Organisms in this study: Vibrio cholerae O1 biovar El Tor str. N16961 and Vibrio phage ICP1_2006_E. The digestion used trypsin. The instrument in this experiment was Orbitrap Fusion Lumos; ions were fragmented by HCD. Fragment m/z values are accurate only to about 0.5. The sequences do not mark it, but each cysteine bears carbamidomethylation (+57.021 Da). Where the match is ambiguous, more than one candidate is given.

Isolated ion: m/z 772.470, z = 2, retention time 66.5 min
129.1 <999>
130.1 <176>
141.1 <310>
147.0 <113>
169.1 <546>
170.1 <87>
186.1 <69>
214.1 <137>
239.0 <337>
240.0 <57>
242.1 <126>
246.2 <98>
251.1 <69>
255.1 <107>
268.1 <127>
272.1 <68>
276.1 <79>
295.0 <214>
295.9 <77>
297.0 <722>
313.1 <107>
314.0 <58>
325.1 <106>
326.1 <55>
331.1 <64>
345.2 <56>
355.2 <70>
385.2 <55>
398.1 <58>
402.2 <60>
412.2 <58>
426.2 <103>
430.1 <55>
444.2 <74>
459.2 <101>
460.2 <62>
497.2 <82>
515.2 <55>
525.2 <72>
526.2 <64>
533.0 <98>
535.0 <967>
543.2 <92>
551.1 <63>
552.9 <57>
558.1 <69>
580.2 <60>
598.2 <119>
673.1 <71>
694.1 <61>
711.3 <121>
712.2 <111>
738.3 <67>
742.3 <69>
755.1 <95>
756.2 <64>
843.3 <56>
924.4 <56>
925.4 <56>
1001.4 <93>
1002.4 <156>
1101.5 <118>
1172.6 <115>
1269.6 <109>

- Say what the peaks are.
  129.1: y1-H2O
147.0: y1
246.2: y2
276.1: b2
355.2: b3-H2O
426.2: b4-H2O
444.2: b4
459.2: y4
515.2: a5
525.2: b5-H2O
543.2: b5
551.1: y11^2+
1001.4: y10

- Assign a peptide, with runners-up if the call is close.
  FKPAVGTTALVNVVK
Confidence: confident

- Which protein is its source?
  Uncharacterized protein ORF123 (ORF123, F1D1E6, Vibrio phage), residues 64 to 78.

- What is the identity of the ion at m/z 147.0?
  The peak at m/z 147.0 is the ion y1, which here means the last residue (K), charge 1+.